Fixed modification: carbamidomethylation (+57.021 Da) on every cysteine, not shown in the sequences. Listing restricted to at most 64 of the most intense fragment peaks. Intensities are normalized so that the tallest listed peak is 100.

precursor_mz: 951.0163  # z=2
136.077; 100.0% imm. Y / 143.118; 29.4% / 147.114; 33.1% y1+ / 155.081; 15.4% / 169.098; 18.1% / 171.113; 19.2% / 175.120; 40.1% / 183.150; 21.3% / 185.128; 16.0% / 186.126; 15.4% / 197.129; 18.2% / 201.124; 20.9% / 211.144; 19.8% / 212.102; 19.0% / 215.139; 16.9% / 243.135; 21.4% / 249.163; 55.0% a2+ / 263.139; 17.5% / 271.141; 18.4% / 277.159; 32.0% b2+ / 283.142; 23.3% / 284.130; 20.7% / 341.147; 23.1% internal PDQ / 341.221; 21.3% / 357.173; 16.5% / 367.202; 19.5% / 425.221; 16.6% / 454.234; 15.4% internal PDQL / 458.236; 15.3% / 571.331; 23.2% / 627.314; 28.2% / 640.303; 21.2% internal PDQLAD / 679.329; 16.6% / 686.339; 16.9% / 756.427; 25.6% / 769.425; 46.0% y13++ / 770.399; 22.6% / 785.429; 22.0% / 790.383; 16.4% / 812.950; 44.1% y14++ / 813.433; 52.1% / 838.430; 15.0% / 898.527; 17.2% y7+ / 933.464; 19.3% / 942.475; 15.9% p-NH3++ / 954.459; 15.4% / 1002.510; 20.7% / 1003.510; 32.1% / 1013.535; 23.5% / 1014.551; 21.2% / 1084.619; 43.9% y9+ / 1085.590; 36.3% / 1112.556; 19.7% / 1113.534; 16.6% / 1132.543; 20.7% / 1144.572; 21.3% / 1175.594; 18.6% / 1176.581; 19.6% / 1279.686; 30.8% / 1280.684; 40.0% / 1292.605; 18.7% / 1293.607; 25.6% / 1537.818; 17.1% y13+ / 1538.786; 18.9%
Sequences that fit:
#1 YISPDQLADLYKSFIK (prob. 90%)
Mods: none
Molecular formula: C90H137N19O26
Theoretical neutral mass: 1899.9982 Da
Precursor error: +10.4 ppm
Cleavages seen: 5 of 15
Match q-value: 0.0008
Protein match: Alpha-enolase (ENO1, P06733)
Location: 270-285
Species: Homo sapiens
Measured neutral mass: 1900.018 Da
Order not shown by the fragments: Y1-I2, P4-L7, A8-D9, L10-I15

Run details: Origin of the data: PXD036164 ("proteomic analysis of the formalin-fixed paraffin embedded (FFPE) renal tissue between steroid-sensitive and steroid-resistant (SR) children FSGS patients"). Organism(s): Homo sapiens. Experimental condition: material: kidney biopsy, formalin-fixed paraffin-embedded; clinical group: focal segmental glomerulosclerosis (children). The proteins were cleaved with trypsin. Acquisition: HCD on Q Exactive HF.